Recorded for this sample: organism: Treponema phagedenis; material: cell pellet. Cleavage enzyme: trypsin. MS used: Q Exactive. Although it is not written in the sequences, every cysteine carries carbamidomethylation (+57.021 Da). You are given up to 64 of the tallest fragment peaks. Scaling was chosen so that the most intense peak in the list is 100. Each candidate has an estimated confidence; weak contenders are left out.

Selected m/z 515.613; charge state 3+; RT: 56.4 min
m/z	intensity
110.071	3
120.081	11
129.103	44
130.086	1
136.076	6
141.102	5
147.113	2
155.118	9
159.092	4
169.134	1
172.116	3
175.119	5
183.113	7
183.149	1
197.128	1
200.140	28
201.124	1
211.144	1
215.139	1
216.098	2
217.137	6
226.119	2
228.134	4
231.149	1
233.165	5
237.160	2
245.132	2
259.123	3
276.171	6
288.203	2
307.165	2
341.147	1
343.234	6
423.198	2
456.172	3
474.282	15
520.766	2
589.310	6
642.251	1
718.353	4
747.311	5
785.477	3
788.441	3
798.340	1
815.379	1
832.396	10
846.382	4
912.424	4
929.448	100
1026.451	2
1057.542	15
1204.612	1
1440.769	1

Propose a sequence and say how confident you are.
1. NILFKPNEDWLR | 99%

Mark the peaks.
175.119,y1
288.203,y2
474.282,y3
589.310,y4
718.353,y5
832.396,y6
929.448,y7
1057.542,y8
1204.612,y9
228.134,b2
912.424,y7-NH3
520.766,y8-NH3²⁺
200.140,a2
276.171,int(FK)
341.147,int(PNE)
456.172,int(PNED)
642.251,int(PNEDW)
120.081,imm F
159.092,imm W

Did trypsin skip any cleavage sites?
No site was missed.

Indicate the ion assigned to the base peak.
The peak at m/z 929.448 is the ion y7, which here means the last 7 residues (PNEDWLR), charge 1+.

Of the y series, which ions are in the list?
y1, y2, y3, y4, y5, y6, y7, y8 and y9.

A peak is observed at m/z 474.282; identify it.
That's y3 at m/z 474.282, in other words the last 3 residues (WLR), charge 1+.